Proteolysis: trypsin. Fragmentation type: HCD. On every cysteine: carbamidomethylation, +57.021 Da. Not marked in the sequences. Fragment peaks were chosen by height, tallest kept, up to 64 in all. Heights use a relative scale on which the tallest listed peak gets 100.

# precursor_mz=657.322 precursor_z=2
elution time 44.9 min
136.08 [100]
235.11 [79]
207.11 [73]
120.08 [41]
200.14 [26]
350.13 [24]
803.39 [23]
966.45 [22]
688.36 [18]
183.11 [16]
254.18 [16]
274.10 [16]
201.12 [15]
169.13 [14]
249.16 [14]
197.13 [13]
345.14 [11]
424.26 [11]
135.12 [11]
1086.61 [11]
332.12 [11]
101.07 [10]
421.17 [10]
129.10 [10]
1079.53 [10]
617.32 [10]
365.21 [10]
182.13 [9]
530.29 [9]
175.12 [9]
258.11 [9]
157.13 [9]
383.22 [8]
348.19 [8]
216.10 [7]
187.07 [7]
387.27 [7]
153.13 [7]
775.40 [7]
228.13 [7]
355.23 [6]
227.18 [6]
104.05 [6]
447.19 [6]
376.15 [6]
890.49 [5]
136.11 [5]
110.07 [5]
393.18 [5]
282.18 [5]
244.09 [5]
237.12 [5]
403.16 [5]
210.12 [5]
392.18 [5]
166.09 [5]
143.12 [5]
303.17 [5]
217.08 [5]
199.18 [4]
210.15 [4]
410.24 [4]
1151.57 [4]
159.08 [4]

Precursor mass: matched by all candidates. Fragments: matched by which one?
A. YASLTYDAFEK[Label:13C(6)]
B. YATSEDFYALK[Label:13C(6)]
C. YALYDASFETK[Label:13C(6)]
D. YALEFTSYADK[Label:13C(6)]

It is C, YALYDASFETK[Label:13C(6)]. The number of matched b and y ions is 4 for A, 3 for B, 11 for C and 5 for D.

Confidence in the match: confident, 99%
What each peak is:
m/z 120.08: F immonium
m/z 135.12: y1-H2O
m/z 136.08: Y immonium
m/z 136.11: y1-NH3
m/z 153.13: y1
m/z 159.08: internal AS
m/z 187.07: internal DA
m/z 207.11: a2
m/z 235.11: b2
m/z 254.18: y2
m/z 274.10: internal DAS
m/z 348.19: b3
m/z 350.13: internal YDA
m/z 365.21: y3-H2O
m/z 383.22: y3
m/z 392.18: internal LYD
m/z 421.17: internal DASF
m/z 530.29: y4
m/z 617.32: y5
m/z 688.36: y6
m/z 803.39: y7
m/z 966.45: y8
m/z 1079.53: y9